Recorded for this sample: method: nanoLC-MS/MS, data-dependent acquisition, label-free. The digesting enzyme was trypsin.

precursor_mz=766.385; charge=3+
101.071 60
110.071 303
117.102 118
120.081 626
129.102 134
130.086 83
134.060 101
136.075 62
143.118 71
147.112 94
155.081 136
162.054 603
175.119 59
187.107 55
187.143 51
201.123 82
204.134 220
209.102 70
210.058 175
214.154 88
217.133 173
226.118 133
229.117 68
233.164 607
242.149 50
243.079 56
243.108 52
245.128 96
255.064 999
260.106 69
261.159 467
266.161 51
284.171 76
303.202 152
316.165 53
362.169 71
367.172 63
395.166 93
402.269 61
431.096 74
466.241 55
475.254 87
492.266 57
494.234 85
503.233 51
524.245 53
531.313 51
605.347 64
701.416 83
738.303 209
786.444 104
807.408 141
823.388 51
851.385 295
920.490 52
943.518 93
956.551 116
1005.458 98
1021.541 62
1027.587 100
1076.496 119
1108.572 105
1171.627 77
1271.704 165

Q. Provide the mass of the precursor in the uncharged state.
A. Mass (neutral) 2296.133 Da, computed as (m/z − 1.00728) × 3.

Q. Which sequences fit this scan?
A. AADHVEDLPGALSTLSDLHAHK
Reliability: 0.99

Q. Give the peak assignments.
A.
ion	m/z
y1	147.112
y2	284.171
y4	492.266
y5	605.347
y7	807.408
y8	920.490
y9	1021.541
y10	1108.572
b4	395.166
b5	494.234
b7	738.303
b8	851.385
b10	1005.458
b10 2+	503.233
b11	1076.496
y1-H2O	129.102
y1-NH3	130.086
y2-H2O	266.161
a4	367.172
a5	466.241
a8	823.388
int(PGA)	226.118
int(GAL)	242.149
imm H	110.071

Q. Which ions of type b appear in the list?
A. b4, b5, b7, b8, b10 and b11.

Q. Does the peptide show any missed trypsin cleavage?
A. No, none.